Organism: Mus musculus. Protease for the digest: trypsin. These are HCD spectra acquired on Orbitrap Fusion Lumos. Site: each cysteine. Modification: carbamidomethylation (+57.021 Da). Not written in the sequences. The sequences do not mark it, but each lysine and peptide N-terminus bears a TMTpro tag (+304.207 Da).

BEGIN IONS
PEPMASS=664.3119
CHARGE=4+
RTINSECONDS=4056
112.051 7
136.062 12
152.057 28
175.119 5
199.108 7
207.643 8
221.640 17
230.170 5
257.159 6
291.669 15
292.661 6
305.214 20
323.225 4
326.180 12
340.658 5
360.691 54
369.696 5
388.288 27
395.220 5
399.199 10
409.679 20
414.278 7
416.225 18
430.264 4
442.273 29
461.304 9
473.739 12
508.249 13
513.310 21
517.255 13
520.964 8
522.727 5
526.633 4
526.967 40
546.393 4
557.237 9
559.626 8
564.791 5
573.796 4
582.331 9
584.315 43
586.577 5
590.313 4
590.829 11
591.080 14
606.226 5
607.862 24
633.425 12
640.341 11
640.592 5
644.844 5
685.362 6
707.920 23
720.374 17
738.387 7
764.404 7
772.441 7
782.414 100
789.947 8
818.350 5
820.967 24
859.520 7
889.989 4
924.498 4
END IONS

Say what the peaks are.
- 175.119: y1
- 416.225: y4
- 584.315: y6
- 292.661: y6²⁺
- 685.362: y7
- 782.414: y8
- 607.862: y9²⁺
- 707.920: y11²⁺
- 772.441: y12²⁺
- 820.967: y13²⁺
- 442.273: b1
- 221.640: b1²⁺
- 513.310: b2
- 257.159: b2²⁺
- 340.658: b3²⁺
- 399.199: y4-NH3
- 764.404: y8-H2O
- 582.331: b3-H3PO4
- 291.669: b3-H3PO4²⁺
- 414.278: a1
- 199.108: internal PT
- 546.393: internal LK
- 633.425: internal SLK
- 859.520: internal PESLK
- 305.214: cleaved tag

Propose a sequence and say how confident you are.
HAS(ph)S(ph)S(ph)PESLKPTPAPGSR
Confidence: 99%

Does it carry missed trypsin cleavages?
Missed cleavages: none.